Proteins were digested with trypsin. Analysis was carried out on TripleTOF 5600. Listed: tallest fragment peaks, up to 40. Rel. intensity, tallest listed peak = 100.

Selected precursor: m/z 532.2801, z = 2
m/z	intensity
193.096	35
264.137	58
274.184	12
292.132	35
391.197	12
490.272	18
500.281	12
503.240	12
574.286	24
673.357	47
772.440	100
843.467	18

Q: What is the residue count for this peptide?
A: The peptide has 9 residues.

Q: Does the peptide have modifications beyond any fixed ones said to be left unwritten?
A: Yes. The peptide carries the following: carbamidomethylation on the N-terminus.

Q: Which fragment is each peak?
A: y2 +VR (274.184), y5 +AND (574.286), y6 +V (673.357), y7 +V (772.440), y8 +A (843.467), b2 +(cam)-YA (292.132), b3 +V (391.197), b4 +V (490.272), a1 (193.096), a2 (264.137)

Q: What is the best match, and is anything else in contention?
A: (cam)-YAVVANDVR
Confidence: high
Lower-ranked matches: nothing close